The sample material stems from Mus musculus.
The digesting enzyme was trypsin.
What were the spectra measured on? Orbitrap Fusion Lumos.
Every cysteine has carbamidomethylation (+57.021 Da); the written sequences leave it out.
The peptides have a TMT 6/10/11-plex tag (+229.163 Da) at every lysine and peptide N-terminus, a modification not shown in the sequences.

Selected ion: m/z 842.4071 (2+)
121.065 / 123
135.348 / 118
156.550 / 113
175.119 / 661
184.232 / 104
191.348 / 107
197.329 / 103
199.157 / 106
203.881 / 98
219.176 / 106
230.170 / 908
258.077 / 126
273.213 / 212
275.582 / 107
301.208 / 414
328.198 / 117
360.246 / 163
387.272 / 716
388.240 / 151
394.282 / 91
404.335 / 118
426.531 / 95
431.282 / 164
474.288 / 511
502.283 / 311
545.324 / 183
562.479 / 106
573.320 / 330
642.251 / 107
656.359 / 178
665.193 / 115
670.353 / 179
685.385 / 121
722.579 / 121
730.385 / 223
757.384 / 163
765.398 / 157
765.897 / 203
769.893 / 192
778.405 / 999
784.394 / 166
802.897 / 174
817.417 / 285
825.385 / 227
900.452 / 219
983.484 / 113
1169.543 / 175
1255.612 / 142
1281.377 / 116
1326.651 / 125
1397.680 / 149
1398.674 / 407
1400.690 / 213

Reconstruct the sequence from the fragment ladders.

The uncharged mass of the precursor at m/z 842.4071 (2+) is 1682.800 Da.

Take water plus a proton (19.018) as the start and read the y series from the C-terminus:
y1 175.119: +156.101 = R
y3 387.272: +212.153 = tentatively L/I + V, order unknown
y? 730.385: +343.113 = a gap of unknown composition
y? 817.417: +87.032 = S
End of the y ladder to MH+: 866.39 = a gap of unknown composition

Stepping through the b ions from the N-terminus, beginning from a proton (1.007):
b1 301.208: +300.201 = A with the terminal +229.16
b2 388.240: +87.032 = S
b3 502.283: +114.043 = N
b4 573.320: +71.037 = A

b 573.320 plus y 817.417 differs from the neutral mass plus two protons by 294.08 = a gap consistent with M(+15.99) + M(+15.99)

What the steps support is ASNA(294.08 Da)S(343.113 Da)(212.153 Da)R; they leave the rest open.

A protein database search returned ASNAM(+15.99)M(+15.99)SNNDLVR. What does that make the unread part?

- M(+15.99)M(+15.99): calculated 294.071, observed 294.08
- NND: calculated 343.113, observed 343.113
- LV: calculated 212.152, observed 212.153
Calculated mass 1682.792 Da; observed 1682.800 Da.

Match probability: 0.99
Labelled peaks:
y1 175.119
y3 387.272
y6 730.385
y7 817.417
b1 301.208
b2 388.240
b3 502.283
b4 573.320
y8-CH4SO 900.452
b5-CH4SO 656.359
a1 273.213
a2 360.246
a3 474.288
a4 545.324
intact tag 230.170